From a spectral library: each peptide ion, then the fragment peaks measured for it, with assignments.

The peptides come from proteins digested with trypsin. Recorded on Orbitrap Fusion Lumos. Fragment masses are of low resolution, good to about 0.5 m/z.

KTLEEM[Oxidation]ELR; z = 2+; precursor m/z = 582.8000
```text
peak 101.10 / 29 a(1)
peak 110.07 / 85
peak 129.17 / 999
peak 151.16 / 53
peak 168.75 / 27
peak 171.12 / 55
peak 175.07 / 69 y(1)
peak 183.07 / 30
peak 185.18 / 50
peak 187.23 / 26
peak 195.11 / 31
peak 201.06 / 37
peak 202.21 / 24
peak 212.21 / 44 b(2)-H2O
peak 229.16 / 41
peak 230.09 / 79 b(2)
peak 260.06 / 24
peak 276.11 / 73
peak 284.40 / 36
peak 288.14 / 181 y(2)
peak 326.20 / 25 b(3)-NH3
peak 330.84 / 24
peak 367.97 / 27
peak 371.51 / 37
peak 385.31 / 33
peak 407.13 / 31
peak 417.15 / 40 y(3)
peak 429.43 / 42
peak 436.35 / 28
peak 436.95 / 50
peak 445.37 / 121
peak 472.27 / 44 b(4)
peak 497.44 / 27
peak 500.41 / 63
peak 509.17 / 53
peak 510.16 / 70
peak 523.30 / 49
peak 541.89 / 145
peak 550.82 / 268
peak 563.31 / 57
peak 573.65 / 50
peak 574.34 / 125
peak 601.03 / 33
peak 629.30 / 77
peak 685.36 / 27
peak 691.37 / 90
peak 693.21 / 98 y(5)
peak 752.26 / 34
peak 753.72 / 56
peak 758.29 / 108
peak 759.35 / 36
peak 786.21 / 30
peak 792.38 / 102
peak 822.31 / 115 y(6)
peak 845.19 / 55
peak 871.42 / 361
peak 872.43 / 72
peak 877.32 / 33 b(7)
peak 882.43 / 45
peak 889.42 / 699
peak 890.29 / 39
peak 935.39 / 92 y(7)
peak 972.50 / 96 b(8)-H2O
peak 1036.45 / 70 y(8)
```
Assignment confidence: very strong, 99%